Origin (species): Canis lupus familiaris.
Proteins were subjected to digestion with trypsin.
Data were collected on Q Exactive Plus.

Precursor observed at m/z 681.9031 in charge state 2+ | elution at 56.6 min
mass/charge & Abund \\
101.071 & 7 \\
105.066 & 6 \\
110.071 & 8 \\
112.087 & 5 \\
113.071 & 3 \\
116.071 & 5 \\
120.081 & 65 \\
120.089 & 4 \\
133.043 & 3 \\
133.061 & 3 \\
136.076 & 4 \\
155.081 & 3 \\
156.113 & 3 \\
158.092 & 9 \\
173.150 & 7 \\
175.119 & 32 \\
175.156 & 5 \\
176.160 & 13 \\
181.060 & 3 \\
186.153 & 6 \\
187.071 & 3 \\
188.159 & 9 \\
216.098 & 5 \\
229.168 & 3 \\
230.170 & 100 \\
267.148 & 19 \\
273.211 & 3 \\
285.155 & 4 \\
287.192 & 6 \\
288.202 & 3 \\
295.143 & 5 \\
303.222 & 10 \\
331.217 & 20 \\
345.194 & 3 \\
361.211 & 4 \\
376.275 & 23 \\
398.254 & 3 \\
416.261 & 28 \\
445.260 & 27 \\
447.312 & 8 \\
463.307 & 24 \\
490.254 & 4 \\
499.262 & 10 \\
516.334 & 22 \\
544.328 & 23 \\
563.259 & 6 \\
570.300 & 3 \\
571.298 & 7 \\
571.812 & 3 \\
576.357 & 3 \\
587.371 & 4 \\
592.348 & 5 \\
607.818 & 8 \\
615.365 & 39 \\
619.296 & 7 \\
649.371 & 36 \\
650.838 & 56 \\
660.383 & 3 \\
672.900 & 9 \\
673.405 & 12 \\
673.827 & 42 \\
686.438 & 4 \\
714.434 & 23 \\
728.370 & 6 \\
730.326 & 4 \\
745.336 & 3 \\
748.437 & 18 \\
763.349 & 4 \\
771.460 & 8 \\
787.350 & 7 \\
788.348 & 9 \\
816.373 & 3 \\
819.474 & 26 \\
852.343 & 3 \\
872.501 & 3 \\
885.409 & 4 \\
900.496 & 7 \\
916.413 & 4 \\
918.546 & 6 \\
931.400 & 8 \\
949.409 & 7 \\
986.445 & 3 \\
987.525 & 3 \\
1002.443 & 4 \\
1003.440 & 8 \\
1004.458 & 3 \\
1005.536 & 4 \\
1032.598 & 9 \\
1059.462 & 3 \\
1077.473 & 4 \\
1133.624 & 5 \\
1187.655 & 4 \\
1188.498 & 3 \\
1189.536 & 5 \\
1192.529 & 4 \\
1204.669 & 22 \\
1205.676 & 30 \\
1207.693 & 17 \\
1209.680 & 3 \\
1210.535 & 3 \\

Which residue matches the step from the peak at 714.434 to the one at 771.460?
Peak-to-peak difference 57.026; matches glycine (G), residue mass 57.021.

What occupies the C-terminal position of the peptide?
That is lysine (K).

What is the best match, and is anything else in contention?
[TMT6plex]-TNVAVGESK[TMT6plex]
Posterior probability: 0.99
Competing matches: none

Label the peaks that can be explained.
376.275	y1
463.307	y2
592.348	y3
649.371	y4
748.437	y5
819.474	y6
918.546	y7
331.217	b1
445.260	b2
544.328	b3
615.365	b4
714.434	b5
771.460	b6
900.496	b7
987.525	b8
303.222	a1
516.334	a3
587.371	a4
686.438	a5
872.501	a7
672.900	p-H2O++
285.155	NVA internal
230.170	intact tag
673.405	p-H2O++ M+1

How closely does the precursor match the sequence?
The mass error is -0.3 ppm, as the calculated m/z is 681.9033.